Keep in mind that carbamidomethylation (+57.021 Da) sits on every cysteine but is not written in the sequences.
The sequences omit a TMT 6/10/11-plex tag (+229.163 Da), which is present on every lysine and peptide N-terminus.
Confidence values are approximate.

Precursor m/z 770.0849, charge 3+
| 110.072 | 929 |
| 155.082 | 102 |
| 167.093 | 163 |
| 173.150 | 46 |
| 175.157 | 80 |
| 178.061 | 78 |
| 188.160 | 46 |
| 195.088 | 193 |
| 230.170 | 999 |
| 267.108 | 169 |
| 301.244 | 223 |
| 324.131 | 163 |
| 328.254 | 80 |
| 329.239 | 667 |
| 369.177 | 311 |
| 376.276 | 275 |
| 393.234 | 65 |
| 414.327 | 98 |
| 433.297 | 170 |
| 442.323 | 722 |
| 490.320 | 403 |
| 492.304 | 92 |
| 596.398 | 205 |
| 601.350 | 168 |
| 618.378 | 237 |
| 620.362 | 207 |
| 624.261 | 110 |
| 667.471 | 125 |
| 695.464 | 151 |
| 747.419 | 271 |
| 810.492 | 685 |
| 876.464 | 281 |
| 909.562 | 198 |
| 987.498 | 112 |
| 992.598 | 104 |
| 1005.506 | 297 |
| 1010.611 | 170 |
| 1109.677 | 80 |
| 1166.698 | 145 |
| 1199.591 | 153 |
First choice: VLPGVDVTVGHEEEQGGK, probability 0.99
Mods: only the fixed ones; Formula: C95[13C]8H168N24[15N]2O33; Cleavages seen: 16 of 17; Species: Danio rerio; Residues the ladder does not order: P3-G4
Fragment assignments:
whole tag 230.170
imm H 110.072
b2 442.323
b6 810.492
b1 329.239
y3 490.320
internal PGVD 369.177
y7 1005.506
y6 876.464
y1 376.276
y5 747.419
y4 618.378
a1 301.244
b4 596.398
b7 909.562
internal GH 195.088
y2 433.297
b8 1010.611
internal HE 267.108
y4-NH3 601.350
internal GH-CO 167.093
internal GHE 324.131
y9 1199.591
b5 695.464
b10 1166.698
a5 667.471
y7-H2O 987.498
b8-H2O 992.598
internal PG 155.082
a2 414.327
b9 1109.677

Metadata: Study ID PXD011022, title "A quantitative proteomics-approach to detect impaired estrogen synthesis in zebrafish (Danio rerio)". Sample: Danio rerio. Sample details: material: testis; time: 21 days exposure. Peptides were produced with trypsin as the protease. Spectra from Q Exactive.